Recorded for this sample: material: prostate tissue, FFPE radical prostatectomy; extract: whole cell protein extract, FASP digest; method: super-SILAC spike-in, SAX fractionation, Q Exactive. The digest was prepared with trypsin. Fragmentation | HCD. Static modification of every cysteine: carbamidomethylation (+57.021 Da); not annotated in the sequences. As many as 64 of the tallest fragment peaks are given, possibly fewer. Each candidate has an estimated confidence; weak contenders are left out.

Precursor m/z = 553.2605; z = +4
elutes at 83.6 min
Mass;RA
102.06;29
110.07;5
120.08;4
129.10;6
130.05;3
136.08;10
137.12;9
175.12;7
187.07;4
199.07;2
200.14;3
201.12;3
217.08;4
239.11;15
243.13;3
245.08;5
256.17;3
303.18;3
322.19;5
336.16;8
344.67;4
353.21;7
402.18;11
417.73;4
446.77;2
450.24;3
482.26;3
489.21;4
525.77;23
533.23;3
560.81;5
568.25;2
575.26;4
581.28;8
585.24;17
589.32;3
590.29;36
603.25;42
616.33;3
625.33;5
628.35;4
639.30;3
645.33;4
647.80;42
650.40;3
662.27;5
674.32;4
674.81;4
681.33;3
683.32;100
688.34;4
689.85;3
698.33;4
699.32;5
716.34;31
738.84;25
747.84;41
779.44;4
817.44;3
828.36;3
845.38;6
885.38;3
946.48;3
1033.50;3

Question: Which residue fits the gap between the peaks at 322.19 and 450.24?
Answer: The match is glutamine (Q): gap 128.05, residue mass 128.06.

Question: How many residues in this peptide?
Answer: It has 18 residues.

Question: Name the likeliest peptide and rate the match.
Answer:
- THYSNIEAN(deam)ESEEVRQFR [0.99]

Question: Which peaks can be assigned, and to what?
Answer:
683.32	y11 2+
603.25	b5
647.80	y10 2+
747.84	y12 2+
590.29	y9 2+
716.34	b6
102.06	Imm-E
738.84	y12-H2O 2+
525.77	y8 2+
585.24	b5-H2O
239.11	b2
402.18	b3
136.08	Imm-Y
581.28	y9-H2O 2+
175.12	y1
353.21	y5 2+
845.38	b7
245.08	internal-N(deam)E
699.32	b6-NH3
322.19	y2
110.07	Imm-H
217.08	internal-ES
489.21	b4
674.81	y11-NH3 2+
688.34	a6
120.08	Imm-F
698.33	b6-H2O
674.32	y11-H2O 2+
187.07	internal-AN(deam)
417.73	y6 2+
575.26	a5
1033.50	y8-NH3
482.26	y7 2+
243.13	internal-IE
946.48	y7-NH3
589.32	y4-NH3
450.24	y3
828.36	b7-NH3
256.17	internal-VR
199.07	internal-ES-H2O

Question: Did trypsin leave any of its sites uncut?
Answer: Cleavage did not occur after R15; the total is 1.

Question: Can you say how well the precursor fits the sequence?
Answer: The error is +4.2 ppm, given a calculated m/z of 553.2582.

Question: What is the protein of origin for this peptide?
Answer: Calpain small subunit 1 (CAPNS1, P04632), residues 85 to 102.